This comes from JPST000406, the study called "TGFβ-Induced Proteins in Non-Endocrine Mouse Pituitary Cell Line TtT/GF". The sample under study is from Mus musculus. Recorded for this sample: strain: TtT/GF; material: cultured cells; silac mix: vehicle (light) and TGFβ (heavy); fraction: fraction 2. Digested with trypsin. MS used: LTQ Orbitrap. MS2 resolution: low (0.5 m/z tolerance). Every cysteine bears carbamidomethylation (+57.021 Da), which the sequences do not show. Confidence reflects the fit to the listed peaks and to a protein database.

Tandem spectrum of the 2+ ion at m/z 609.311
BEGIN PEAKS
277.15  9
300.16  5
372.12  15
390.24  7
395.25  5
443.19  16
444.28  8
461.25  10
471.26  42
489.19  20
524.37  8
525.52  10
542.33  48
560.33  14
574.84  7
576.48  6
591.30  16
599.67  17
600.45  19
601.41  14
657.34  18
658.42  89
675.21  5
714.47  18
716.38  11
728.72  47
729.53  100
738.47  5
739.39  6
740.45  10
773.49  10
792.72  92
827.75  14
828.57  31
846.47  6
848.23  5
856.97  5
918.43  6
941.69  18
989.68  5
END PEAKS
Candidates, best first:
- EFLVAGGEDFK[Label:13C(6)] (0.99)
PTMs: a heavy SILAC label on K11
Formula: C50[13C]6H82N12O18
Theoretical neutral mass: 1216.6071 Da
Intensity explained: 54%
Species: Mus musculus
Order not fixed by the main ion series: E1-F2, G6-D9, F10-K11
Assignments: {"729.53": "y7", "658.42": "y6", "542.33": "b5-H2O", "471.26": "y9++ or b4-H2O", "828.57": "y8", "489.19": "b4", "600.45": "precursor-H2O++", "941.69": "y9", "372.12": "b3-H2O", "560.33": "b5", "461.25": "a4", "277.15": "b2", "390.24": "b3", "918.43": "b9", "300.16": "y2"}